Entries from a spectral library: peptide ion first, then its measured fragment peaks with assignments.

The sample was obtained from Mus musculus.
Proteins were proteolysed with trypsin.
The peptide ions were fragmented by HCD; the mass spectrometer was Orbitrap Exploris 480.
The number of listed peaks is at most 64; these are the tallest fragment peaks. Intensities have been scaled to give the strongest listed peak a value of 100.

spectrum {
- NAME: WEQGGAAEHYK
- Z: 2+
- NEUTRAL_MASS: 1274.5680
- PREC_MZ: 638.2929
m/z | I | annotation
:-: | :-: | :-:
1089.496 | 32 | y10
1071.482 | 15 | y10-H2O
1054.492 | 9 | 
1037.482 | 11 | 
1035.484 | 9 | 
987.499 | 18 | 
960.451 | 32 | y9
943.424 | 70 | y9-NH3
942.441 | 19 | y9-H2O
926.407 | 9 | 
857.472 | 14 | 
832.393 | 75 | y8
814.355 | 10 | 
797.327 | 9 | 
775.371 | 19 | y7
761.407 | 19 | 
718.352 | 13 | y6
686.287 | 14 | 
647.313 | 27 | y5
634.257 | 20 | 
629.781 | 25 | p-NH3²⁺
629.289 | 17 | p-H2O²⁺
621.272 | 21 | 
606.269 | 10 | 
576.279 | 18 | y4
574.298 | 10 | 
523.259 | 38 | 
522.272 | 10 | 
472.220 | 28 | y9-NH3²⁺
471.724 | 24 | y9-H2O²⁺
447.235 | 42 | y3
444.156 | 9 | 
408.138 | 9 | 
316.128 | 42 | b2
310.176 | 22 | y2
301.129 | 14 | int(HY)
299.102 | 28 | 
297.120 | 10 | 
288.134 | 34 | a2
279.097 | 13 | 
276.156 | 9 | 
271.109 | 17 | 
270.124 | 9 | 
258.143 | 13 | 
253.096 | 13 | 
251.101 | 9 | 
239.113 | 17 | 
225.101 | 18 | 
222.019 | 23 | 
216.101 | 57 | 
195.088 | 36 | 
175.119 | 34 | 
170.060 | 44 | 
167.093 | 15 | 
159.091 | 100 | imm(W)
147.113 | 30 | y1
136.075 | 46 | imm(Y)
132.080 | 13 | 
130.085 | 18 | y1-NH3
130.065 | 44 | 
129.102 | 40 | y1-H2O
129.066 | 18 | int(GA)
120.080 | 10 | 
110.071 | 53 | imm(H)
}
Assignment confidence: confident, 99%